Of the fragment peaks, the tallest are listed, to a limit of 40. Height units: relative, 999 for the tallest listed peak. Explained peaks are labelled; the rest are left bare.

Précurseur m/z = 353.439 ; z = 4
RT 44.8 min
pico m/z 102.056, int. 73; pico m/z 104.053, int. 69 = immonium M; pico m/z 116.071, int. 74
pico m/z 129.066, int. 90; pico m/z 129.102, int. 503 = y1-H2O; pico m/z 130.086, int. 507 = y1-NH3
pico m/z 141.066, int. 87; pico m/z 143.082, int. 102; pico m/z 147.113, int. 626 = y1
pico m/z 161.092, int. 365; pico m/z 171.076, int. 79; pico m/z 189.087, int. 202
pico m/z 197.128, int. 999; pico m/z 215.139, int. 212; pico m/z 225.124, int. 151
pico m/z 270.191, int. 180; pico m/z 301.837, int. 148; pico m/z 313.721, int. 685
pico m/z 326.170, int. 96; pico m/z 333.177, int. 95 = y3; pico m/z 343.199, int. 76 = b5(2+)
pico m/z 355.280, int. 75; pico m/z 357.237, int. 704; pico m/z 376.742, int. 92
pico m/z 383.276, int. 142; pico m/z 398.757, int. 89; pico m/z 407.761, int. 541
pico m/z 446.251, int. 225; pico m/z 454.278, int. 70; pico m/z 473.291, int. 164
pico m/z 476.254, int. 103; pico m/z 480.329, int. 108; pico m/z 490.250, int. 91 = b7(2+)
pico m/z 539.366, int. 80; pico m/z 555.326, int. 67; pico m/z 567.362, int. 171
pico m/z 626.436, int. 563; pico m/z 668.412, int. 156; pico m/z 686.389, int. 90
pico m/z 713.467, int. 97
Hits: {"SWRVRYMVADK": "90%"}
Elemental formula: C63H99N19O16S
Calculated mass: 1409.7238 Da
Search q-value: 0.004
Neutral mass: 1409.727 Da
Order not fixed by the main ion series: S1-R5, Y6-M7, A9-D10

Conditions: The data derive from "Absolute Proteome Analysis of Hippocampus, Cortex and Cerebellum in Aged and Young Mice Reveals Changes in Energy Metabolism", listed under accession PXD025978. The sample was sourced from Mus musculus. The sample: strain: C57BL/10J; extract: SDS lysate, MED FASP LysC and trypsin digest. The sample was digested using trypsin. The instrument was Q Exactive HF, and the fragmentation method was HCD.